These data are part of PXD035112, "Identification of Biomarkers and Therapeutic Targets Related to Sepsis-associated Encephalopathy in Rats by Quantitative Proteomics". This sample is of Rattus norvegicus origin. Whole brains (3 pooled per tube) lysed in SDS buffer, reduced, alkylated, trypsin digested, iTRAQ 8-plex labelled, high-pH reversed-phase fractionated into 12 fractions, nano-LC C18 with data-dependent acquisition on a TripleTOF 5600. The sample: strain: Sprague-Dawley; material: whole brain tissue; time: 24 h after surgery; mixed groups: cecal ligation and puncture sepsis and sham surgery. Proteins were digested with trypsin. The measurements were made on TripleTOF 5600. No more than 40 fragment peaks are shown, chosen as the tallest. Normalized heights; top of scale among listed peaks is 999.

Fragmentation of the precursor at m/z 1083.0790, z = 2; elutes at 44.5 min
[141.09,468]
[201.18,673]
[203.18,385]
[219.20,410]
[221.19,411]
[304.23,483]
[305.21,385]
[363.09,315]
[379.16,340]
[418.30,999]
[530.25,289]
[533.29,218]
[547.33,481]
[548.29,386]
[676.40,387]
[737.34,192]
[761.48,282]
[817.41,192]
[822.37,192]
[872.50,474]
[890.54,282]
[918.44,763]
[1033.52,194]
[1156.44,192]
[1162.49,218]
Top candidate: [iTRAQ8plex]-LEELTLEDTSISPEER
Chance of being right: 0.90
PTMs: an iTRAQ 8-plex tag on the N-terminus; Elemental formula: C85[13C]7H153N22[15N]O36; Theoretical neutral mass: 2164.1054 Da; Error: +17.6 ppm; Matched intensity: 37%; Neutral mass: 2164.143 Da; Order not shown by the fragments: L4-D8, S10-S12, P13-R16
Matched peaks:
530.25  y4+
817.41  y7+
918.44  y8+
418.30  b1+
547.33  b2+
676.40  b3+
872.50  b5-H2O+